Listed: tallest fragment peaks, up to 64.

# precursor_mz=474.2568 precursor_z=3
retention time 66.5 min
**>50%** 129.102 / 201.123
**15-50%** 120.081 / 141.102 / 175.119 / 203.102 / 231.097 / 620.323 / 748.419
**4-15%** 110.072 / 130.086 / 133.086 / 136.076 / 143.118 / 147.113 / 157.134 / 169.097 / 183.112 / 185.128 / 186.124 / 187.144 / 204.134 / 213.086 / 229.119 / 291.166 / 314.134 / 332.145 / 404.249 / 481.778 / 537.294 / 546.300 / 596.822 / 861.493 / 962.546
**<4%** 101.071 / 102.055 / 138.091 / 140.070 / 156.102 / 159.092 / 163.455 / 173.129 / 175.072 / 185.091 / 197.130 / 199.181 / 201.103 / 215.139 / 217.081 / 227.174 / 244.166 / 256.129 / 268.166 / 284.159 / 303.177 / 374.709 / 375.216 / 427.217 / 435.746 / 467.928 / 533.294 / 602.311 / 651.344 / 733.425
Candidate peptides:
  DLTETLKSELSGK (0.99)
Modified residues: none
Elemental formula: C60H105N15O24
Error: +2.0 ppm
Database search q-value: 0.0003
Stretches of unproven order: D1-L2
Peak identities: 102.055 immonium E | 129.102 y1-H2O+ | 130.086 y1-NH3+ | 147.113 y1+ | 186.124 y2-H2O+ | 187.144 internal-LT-CO | 197.130 internal-LT-H2O | 201.123 a2+ | 203.102 internal-TE-CO | 204.134 y2+ | 213.086 internal-TE-H2O | 215.139 internal-LT | 217.081 internal-SE | 229.119 b2+ | 231.097 internal-TE | 291.166 y3+ | 314.134 internal-TET-H2O | 332.145 internal-TET | 374.709 y7++ | 404.249 y4+ | 481.778 y9++ | 533.294 y5+ | 537.294 y10-H2O++ | 546.300 y10++ | 596.822 y11++ | 602.311 y6-H2O+ | 620.323 y6+ | 748.419 y7+ | 861.493 y8+ | 962.546 y9+

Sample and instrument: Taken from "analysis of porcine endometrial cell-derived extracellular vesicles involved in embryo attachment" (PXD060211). Sample organism: Sus scrofa domesticus. Sample conditions: strain: primary endometrial cells; material: extracellular vesicles from cell culture medium; medium: DMEM without fetal bovine serum. Proteolysis: trypsin. These spectra were measured on Q Exactive.